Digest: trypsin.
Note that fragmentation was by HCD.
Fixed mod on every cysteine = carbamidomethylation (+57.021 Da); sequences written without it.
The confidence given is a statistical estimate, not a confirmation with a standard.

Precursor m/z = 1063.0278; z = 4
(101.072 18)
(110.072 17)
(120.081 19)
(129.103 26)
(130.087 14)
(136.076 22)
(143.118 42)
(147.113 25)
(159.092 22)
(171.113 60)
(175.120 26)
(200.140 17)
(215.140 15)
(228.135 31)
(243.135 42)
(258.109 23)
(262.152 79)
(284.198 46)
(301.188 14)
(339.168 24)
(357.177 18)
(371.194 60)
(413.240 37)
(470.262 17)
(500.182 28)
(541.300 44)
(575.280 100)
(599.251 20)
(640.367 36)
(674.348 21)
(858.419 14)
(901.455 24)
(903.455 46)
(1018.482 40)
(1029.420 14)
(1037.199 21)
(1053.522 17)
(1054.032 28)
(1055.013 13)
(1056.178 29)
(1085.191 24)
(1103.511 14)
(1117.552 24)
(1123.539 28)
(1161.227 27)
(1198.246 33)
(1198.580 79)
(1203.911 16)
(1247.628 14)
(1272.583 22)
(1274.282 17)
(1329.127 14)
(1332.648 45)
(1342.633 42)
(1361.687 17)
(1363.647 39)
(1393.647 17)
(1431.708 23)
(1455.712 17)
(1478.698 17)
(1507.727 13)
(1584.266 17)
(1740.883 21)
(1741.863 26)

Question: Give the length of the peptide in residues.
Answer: 38 residues in total.

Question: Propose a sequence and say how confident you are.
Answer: AVLEQVQLDSPLGLEIHTTSNCQHFVSQVDTQVPTDSR
Confidence in the match: 99%

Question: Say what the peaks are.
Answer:
  101.072 Q immonium
  110.072 H immonium
  120.081 F immonium
  143.118 a(2)
  171.113 b(2)
  175.120 y(1)
  200.140 int. QV-CO
  215.140 int. LE-CO
  228.135 int. QV
  243.135 int. LE
  258.109 int. EQ
  262.152 y(2)
  284.198 b(3)
  339.168 int. EQV-H2O
  357.177 int. EQV
  371.194 int. LEQ
  413.240 b(4)
  470.262 int. VLEQ
  541.300 b(5)
  575.280 y(5)
  640.367 b(6)
  674.348 y(6)
  858.419 y(15)²⁺
  903.455 y(8)
  1018.482 y(9)
  1056.178 y(28)³⁺
  1085.191 y(29)³⁺
  1117.552 y(10)
  1123.539 y(30)³⁺
  1161.227 y(31)³⁺
  1203.911 y(32)³⁺
  1272.583 y(22)²⁺
  1329.127 y(23)²⁺
  1332.648 y(12)
  1393.647 y(24)²⁺
  1431.708 y(13)
  1478.698 y(26)²⁺